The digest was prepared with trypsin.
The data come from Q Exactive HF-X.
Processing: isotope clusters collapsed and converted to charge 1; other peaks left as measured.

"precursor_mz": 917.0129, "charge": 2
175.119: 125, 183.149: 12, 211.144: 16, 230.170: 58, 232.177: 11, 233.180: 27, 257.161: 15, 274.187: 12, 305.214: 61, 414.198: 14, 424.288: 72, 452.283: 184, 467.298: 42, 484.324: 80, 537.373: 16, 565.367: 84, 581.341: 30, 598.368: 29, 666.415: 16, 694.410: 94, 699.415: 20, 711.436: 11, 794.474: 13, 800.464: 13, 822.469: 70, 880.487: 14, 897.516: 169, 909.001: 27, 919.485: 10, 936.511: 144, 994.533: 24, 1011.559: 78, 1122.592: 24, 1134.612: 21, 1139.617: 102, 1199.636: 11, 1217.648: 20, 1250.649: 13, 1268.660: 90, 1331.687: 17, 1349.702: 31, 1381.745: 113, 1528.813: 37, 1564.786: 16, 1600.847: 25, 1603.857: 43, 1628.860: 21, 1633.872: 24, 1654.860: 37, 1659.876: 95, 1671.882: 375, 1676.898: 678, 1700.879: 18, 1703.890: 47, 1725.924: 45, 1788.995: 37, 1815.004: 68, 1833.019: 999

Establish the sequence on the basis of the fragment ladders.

The precursor has m/z 917.0129 and charge 2+, which gives a neutral mass of 1832.011 Da.

y ions read from the C-terminal end; the starting point is water plus a proton (19.018):
y1 175.119: +156.101 = R
y2 274.187: +99.068 = V
y4 484.324: +210.137 = maybe L/I + P; order not shown
y5 598.368: +114.044 = N
y6 699.415: +101.047 = T
y7 800.464: +101.049 = T
y8 897.516: +97.052 = P
y9 1011.559: +114.043 = N
y10 1139.617: +128.058 = Q
y11 1268.660: +129.043 = E
y12 1381.745: +113.085 = L/I
Last y ion to whole peptide (MH+): 451.27 = F with the terminal +304.21

b ladder (N-terminus first), start = proton (1.007):
b1 452.283: +451.276 = F with the terminal +304.21
b2 565.367: +113.084 = L/I
b3 694.410: +129.043 = E
b4 822.469: +128.059 = Q
b5 936.511: +114.042 = N
b7 1134.612: +198.101 = maybe P + T; order not shown
b9 1349.702: +215.090 = maybe N + T, or Q + S; order not shown

Putting the steps together: (tmtpro)-FLEQNPTTN[gap 210.137]VR. This is not a full sequence. Any L could be I.

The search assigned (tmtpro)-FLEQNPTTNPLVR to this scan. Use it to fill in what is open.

210.137 = PL (calculated 210.137)
Whole peptide: calculated 1832.012 Da, measured 1832.011.

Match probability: 99%
Peak annotations:
m/z 175.119: y1
m/z 257.161: y2-NH3
m/z 274.187: y2
m/z 305.214: cleaved tag
m/z 414.198: int. NPTT
m/z 424.288: a1
m/z 452.283: b1
m/z 467.298: y4-NH3
m/z 484.324: y4
m/z 537.373: a2
m/z 565.367: b2
m/z 581.341: y5-NH3
m/z 598.368: y5
m/z 666.415: a3
m/z 694.410: b3
m/z 699.415: y6
m/z 794.474: a4
m/z 800.464: y7
m/z 822.469: b4
m/z 880.487: y8-NH3
m/z 897.516: y8
m/z 919.485: b5-NH3
m/z 936.511: b5
m/z 994.533: y9-NH3
m/z 1011.559: y9
m/z 1122.592: y10-NH3
m/z 1134.612: b7
m/z 1139.617: y10
m/z 1217.648: b8-H2O
m/z 1250.649: y11-H2O
m/z 1268.660: y11
m/z 1331.687: b9-H2O
m/z 1349.702: b9
m/z 1381.745: y12
m/z 1833.019: prec